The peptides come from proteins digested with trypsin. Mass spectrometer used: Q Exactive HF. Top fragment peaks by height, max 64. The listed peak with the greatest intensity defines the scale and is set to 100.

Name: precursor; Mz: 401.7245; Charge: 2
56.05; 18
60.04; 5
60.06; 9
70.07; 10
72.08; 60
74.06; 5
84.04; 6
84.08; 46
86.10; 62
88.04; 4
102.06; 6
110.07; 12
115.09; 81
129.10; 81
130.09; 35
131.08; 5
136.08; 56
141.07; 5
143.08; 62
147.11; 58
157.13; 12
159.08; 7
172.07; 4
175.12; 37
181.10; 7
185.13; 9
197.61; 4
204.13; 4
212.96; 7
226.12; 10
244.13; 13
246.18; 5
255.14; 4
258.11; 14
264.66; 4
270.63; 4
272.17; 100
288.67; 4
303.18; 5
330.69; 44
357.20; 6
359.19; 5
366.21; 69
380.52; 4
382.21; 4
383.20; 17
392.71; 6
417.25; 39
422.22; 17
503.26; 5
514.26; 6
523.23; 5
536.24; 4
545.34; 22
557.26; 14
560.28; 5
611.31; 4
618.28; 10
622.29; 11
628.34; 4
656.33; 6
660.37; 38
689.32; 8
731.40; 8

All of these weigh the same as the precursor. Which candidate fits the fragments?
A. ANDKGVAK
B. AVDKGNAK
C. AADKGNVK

C
How many b and y ions match? 4 for A, 4 for B and 12 for C.

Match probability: 99%
Peak assignments: y1 = 147.11, y2 = 246.18, y4 = 417.25, y5 = 545.34, y6 = 660.37, y6^2 = 330.69, y7 = 731.40, y7^2 = 366.21, b2 = 143.08, b3 = 258.11, b6 = 557.26, b7 = 656.33, y1-H2O = 129.10, y1-NH3 = 130.09, y5-NH3^2 = 264.66, y7-H2O^2 = 357.20, a2 = 115.09, a7 = 628.34, int GN = 172.07, int DK = 244.13, immonium V = 72.08, immonium K-NH3 = 84.08, immonium D = 88.04